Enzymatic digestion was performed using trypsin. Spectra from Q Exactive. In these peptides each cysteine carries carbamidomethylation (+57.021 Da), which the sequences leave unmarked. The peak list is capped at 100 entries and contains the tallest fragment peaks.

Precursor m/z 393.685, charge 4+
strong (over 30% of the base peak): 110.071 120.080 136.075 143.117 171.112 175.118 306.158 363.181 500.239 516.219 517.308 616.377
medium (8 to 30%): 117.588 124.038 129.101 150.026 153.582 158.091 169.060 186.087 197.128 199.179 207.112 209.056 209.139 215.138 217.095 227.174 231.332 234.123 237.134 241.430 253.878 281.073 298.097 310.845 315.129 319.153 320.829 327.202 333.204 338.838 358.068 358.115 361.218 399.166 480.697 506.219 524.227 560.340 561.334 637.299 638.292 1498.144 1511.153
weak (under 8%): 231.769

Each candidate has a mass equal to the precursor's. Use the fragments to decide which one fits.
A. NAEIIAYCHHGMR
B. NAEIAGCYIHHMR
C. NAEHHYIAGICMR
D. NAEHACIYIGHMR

Pick A, NAEIIAYCHHGMR. Matches (b and y ions) = 12 for A, 5 for B, 5 for C and 6 for D.

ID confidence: 99%
Peak annotations: 175.118 [y1], 306.158 [y2], 153.582 [y2++], 363.181 [y3], 500.239 [y4], 637.299 [y5], 319.153 [y5++], 399.166 [y6++], 480.697 [y7++], 516.219 [y8++], 186.087 [b2], 315.129 [b3], 169.060 [b2-NH3], 158.091 [a2], 110.071 [imm(H)], 136.075 [imm(Y)]
Likely co-fragmented peptide: GIVGVVSR (2+), giving 171.112 [b2], 327.202 [b4], 361.218 [y3], 517.308 [y5], 616.377 [y6]